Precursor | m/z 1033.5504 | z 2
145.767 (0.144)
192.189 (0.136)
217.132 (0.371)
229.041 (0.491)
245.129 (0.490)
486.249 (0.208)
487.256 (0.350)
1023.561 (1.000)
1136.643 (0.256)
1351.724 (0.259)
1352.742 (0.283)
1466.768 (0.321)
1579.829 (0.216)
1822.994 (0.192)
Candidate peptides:
1. PFLELDTNLPANRVPAGLE, fairly confident
Mods: none | Calculated monoisotopic mass: 2065.0844 Da | Mass error: +0.9 ppm | Intensity explained: 74% | Bonds covered: 7 of 18 | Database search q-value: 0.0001 | Precursor neutral mass: 2065.086 Da | Residues the ladder does not order: P1-F2, L3-E4, T7-N8, P10-V14, P15-E19
Fragment assignments:
- 217.13: a2
- 245.13: b2
- 486.25: y5
- 487.26: b4
- 1023.56: y10
- 1136.64: y11
- 1351.72: y13
- 1466.77: y14
- 1579.83: y15

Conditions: The sample was sourced from Homo sapiens. Sample details: material: frontal cortex; clinical group: Alzheimer's disease. Digestion enzyme: Lys-N. Instrument used: Orbitrap Eclipse. Fragmentation used: HCD.